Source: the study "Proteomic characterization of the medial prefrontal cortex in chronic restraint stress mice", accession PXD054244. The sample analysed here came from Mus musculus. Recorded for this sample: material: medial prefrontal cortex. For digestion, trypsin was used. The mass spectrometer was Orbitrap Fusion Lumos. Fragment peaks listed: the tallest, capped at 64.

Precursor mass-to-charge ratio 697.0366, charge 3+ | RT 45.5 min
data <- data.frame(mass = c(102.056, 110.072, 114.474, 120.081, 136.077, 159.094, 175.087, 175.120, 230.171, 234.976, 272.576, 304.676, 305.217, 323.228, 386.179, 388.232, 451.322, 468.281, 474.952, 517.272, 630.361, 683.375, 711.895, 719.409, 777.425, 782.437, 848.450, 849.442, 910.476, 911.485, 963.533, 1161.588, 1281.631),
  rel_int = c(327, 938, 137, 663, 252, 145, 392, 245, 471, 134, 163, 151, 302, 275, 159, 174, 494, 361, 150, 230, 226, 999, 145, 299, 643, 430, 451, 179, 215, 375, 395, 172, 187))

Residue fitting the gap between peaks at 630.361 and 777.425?
Taking the difference yields 147.064, in agreement with phenylalanine (F), residue mass 147.068.

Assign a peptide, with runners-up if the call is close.
(tmtpro)-YTNVENTSVFLENVR
Conf.: very strong, 99%

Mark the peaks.
102.056 [imm. E], 120.081 [imm. F], 136.077 [imm. Y], 175.120 [y1], 305.217 [intact tag], 388.232 [y3], 468.281 [b1], 517.272 [y4], 630.361 [y5], 683.375 [b3], 777.425 [y6], 782.437 [b4], 911.485 [b5], 963.533 [y8], 1161.588 [y10-NH3]